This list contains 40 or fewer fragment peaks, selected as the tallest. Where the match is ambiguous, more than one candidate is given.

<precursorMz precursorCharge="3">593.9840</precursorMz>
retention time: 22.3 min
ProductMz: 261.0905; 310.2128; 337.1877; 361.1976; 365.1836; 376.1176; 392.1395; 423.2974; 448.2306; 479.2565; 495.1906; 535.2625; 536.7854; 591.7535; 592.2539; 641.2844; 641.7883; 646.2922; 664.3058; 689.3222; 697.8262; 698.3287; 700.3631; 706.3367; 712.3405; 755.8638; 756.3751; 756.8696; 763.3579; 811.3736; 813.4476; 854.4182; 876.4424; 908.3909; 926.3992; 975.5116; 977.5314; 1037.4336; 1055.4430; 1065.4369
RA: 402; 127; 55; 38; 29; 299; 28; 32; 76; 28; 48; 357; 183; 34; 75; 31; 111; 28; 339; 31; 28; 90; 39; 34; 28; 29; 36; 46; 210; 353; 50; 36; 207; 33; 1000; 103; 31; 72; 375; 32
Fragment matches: {"b6": 700.3631, "y7": 712.3405, "b7": 813.4476, "y9": 854.4182}
Peptide: RETLEALLAAHDQAGGK
Chance of being right: 90%
Molecular formula: C75H126N24O26
Calculated monoisotopic mass: 1778.9275 Da
Precursor mass error: +1.5 ppm
Matched intensity: 3%
Cleavages seen: 4 of 16
Source protein: Bifunctional protein GlmU (glmU, Q1DCI1)
Protein positions: 114-130
Neutral mass: 1778.930 Da
Residues whose order the peaks leave open: R1-A6, H11-K17
Probably mixed in: MEDFESSWR (2+, m/z 593.74): b2 261.0905, y2 361.1976, b3 376.1176, y3 448.2306, y4 535.2625, y5 664.3058, y6 811.3736, y7 926.3992, y8 1055.4430

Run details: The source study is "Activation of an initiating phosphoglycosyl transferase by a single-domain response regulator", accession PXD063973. Material from Myxococcus xanthus DK 1622 was analysed. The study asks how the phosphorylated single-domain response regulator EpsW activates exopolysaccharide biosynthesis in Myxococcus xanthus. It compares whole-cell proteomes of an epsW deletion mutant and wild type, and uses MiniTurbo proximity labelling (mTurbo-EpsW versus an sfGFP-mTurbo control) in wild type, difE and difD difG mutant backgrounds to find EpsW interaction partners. Recorded for this sample: strain: DK1622 background; material: cells. Digestion protease: trypsin. Instrument: Orbitrap Exploris 480; fragmentation: HCD.